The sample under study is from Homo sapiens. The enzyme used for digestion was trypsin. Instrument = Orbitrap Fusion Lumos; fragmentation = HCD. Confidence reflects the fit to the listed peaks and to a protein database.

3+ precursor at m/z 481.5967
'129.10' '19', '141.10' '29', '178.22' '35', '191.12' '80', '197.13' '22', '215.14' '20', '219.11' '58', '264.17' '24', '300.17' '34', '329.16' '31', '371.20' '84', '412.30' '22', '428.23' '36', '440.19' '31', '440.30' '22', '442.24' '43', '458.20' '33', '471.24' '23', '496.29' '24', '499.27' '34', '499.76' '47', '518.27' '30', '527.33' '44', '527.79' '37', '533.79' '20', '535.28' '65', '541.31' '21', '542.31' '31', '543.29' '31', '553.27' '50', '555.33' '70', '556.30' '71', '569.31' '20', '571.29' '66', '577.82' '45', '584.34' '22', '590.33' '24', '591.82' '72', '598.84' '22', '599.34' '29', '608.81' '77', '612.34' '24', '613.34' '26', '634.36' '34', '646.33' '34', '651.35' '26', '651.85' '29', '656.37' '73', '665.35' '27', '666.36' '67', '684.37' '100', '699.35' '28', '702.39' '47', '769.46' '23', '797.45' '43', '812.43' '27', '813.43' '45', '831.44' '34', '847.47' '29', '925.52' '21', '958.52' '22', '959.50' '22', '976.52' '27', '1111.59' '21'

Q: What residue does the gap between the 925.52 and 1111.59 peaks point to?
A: The separation is 186.07, consistent with tryptophan (W) at residue mass 186.08.

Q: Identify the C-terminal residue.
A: K, that is, lysine.

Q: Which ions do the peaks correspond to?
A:
518.27 → y4
702.39 → y6
959.50 → y9
371.20 → b2
300.17 → b4 2+
925.52 → b8
1111.59 → b9
556.30 → b9 2+
129.10 → y1-H2O
471.24 → y9-H2O 2+
527.79 → y10-H2O 2+
591.82 → y11-H2O 2+

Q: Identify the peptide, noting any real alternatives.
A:
- K[GG]QLDAAIAWQGK (0.90)